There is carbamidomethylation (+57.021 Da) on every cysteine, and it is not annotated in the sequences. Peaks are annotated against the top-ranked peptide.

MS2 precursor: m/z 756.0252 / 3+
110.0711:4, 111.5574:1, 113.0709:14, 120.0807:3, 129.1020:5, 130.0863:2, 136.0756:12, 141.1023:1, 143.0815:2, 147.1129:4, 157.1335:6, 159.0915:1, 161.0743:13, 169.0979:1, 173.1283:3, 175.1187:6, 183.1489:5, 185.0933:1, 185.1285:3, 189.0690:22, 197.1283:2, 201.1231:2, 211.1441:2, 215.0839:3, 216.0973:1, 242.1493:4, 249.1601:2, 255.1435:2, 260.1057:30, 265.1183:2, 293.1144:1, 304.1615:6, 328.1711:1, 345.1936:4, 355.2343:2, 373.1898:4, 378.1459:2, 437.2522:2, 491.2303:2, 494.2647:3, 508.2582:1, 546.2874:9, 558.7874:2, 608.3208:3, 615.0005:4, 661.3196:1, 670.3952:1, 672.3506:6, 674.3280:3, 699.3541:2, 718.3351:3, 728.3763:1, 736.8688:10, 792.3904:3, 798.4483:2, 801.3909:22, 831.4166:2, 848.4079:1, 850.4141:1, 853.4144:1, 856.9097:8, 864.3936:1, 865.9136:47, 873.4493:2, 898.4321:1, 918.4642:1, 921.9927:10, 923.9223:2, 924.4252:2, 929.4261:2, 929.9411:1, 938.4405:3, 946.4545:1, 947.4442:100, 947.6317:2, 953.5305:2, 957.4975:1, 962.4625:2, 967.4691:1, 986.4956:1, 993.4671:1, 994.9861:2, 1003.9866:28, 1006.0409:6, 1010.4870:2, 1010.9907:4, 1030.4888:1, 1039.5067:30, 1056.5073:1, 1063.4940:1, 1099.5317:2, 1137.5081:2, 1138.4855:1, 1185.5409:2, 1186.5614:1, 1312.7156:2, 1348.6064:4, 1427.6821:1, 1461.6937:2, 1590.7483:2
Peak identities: 175.1187 y1; 304.1615 y2; 546.2874 y4; 661.3196 y5; 718.3351 y6; 831.4166 y7; 494.2647 y8(2+); 558.7874 y9(2+); 608.3208 y10(2+); 672.3506 y11(2+); 736.8688 y12(2+); 801.3909 y13(2+); 865.9136 y14(2+); 947.4442 y15(2+); 1003.9866 y16(2+); 1039.5067 y17(2+); 189.0690 b2; 260.1057 b3; 373.1898 b4; 1099.5317 y9-NH3; 792.3904 y13-H2O(2+); 856.9097 y14-H2O(2+); 938.4405 y15-H2O(2+); 994.9861 y16-H2O(2+); 161.0743 a2; 345.1936 a4; 157.1335 internal-AL-CO; 185.1285 internal-AL; 265.1183 internal-YE-CO; 293.1144 internal-YE; 136.0756 Imm-Y
Best hit: GMALYEEEQVERIGDIEER (near certain, 99%)
Matched intensity: 71% | Cleavages seen: 16 of 18 | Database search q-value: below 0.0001 | Protein: Rabphilin-3A (Rph3a, P47708) | Species: Mus musculus | Order not shown by the fragments: G1-M2, I16-E17

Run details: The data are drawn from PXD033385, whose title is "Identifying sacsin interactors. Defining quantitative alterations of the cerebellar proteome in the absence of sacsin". Species in the dataset: Homo sapiens and Mus musculus. Conditions of this sample: strain: C57BL/6; material: cerebellum; genotype: Sacs knockout; extract: whole tissue lysate (8 M urea); method: Orbitrap Exploris 480. Protease for the digest: trypsin. For these spectra the fragmentation method was HCD.